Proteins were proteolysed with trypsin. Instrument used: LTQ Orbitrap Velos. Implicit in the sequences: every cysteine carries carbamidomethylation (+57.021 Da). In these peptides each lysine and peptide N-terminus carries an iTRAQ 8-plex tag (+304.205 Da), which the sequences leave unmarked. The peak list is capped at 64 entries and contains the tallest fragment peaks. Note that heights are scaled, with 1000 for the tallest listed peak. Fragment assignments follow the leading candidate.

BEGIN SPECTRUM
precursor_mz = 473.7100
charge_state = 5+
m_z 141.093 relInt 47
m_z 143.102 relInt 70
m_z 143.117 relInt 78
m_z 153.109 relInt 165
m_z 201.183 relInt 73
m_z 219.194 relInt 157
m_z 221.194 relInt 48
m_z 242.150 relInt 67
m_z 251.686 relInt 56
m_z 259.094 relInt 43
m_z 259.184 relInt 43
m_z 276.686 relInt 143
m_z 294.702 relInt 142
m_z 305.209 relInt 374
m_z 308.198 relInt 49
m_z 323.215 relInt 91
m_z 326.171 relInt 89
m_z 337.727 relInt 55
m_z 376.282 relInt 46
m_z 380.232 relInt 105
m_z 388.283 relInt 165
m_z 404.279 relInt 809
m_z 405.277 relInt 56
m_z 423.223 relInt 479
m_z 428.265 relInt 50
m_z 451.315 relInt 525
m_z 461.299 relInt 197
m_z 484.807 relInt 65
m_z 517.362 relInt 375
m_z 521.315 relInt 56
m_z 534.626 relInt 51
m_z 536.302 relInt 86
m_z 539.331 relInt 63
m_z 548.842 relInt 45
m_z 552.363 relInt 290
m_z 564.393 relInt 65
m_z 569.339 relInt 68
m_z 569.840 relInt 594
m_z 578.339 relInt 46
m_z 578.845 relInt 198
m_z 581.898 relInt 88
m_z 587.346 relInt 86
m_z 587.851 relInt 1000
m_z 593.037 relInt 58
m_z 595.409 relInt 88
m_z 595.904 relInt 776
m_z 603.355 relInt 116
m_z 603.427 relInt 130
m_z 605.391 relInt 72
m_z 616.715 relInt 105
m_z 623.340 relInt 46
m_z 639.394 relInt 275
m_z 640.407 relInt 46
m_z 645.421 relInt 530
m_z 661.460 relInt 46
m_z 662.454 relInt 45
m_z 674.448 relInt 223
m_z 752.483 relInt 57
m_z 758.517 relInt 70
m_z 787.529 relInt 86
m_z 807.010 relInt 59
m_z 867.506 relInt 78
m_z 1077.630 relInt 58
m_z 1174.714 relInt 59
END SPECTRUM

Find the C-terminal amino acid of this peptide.
K = lysine.

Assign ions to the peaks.
y1 +K at 451.32; y2 +T at 552.36; y2++ at 276.69; y3 +S at 639.39; y4 +L at 752.48; y5 +D at 867.51; y7 +PL at 1077.63; y8++ +P at 587.85; y11+++ +GIK at 593.04; y12+++ +A at 616.72; b1 +V at 404.28; b2 +L at 517.36; b4 +AG at 645.42; b6++ +IK at 595.90; b10++ at 807.01; y8-H2O++ at 578.85; a1 at 376.28; LAG internal at 242.15; PPL internal at 308.20; PLD internal at 326.17; PPLD internal at 423.22; PPLDL internal at 536.30; PPLDLS internal at 623.34; AGIK internal at 674.45; cleaved tag at 305.21

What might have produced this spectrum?
VLAGIKPPLDLSTK
Probability: 90%